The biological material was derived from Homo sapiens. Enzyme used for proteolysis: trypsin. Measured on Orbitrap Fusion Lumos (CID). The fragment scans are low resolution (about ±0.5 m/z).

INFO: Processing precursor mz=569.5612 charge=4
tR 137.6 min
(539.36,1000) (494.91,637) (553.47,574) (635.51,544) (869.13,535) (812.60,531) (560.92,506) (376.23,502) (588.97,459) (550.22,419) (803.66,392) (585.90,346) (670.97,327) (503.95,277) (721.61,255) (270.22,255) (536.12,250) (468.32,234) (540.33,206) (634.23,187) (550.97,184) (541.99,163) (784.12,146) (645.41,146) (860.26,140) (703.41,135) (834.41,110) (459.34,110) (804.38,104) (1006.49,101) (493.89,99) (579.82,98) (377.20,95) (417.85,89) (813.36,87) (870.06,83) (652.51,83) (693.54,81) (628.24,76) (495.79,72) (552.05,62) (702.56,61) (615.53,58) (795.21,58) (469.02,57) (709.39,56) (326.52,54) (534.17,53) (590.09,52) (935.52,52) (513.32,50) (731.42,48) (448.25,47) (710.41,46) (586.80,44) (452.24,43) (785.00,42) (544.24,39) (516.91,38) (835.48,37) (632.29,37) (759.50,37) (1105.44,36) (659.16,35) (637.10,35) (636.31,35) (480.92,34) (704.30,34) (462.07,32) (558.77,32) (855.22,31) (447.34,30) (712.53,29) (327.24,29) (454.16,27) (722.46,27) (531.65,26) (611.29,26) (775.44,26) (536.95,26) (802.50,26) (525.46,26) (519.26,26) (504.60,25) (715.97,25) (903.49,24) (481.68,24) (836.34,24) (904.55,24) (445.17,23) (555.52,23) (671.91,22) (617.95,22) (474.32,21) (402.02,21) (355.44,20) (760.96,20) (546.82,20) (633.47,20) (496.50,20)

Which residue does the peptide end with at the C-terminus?
Lysine (K).

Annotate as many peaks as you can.
270.22	y2(2+)
376.23	y1
377.20	y1 M+1
417.85	b5(2+)
468.32	b6(2+)
474.32	b2
493.89	y6(2+)
503.95	b7(2+)
539.36	y2
540.33	y2 M+1
553.47	b8(2+)
579.82	b9-H2O(2+)
585.90	y8(2+)
588.97	b9(2+)
635.51	y9(2+)
645.41	b10(2+)
652.51	y3
670.97	y10(2+)
693.54	b11-H2O(2+)
703.41	b4
704.30	b4 M+1
709.39	y4
721.61	y11(2+)
784.12	b12(2+)
803.66	b13-H2O(2+)
812.60	b13(2+)
834.41	b5
835.48	b5 M+1
869.13	b14(2+)
935.52	b6
1006.49	b7
1105.44	b8

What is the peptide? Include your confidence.
[+229.1629]-LMNDMTAVALNYGIYK[+229.1629] (confident, 99%)

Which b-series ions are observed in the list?
b2, b4, b5, b6, b7, b8, b9, b10, b12, b13 and b14.

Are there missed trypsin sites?
None were missed.

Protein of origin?
Heat shock protein 105 kDa (HSPH1, Q92598), residues 170 to 185.

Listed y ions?
y1, y2, y3, y4, y6, y8, y9, y10 and y11.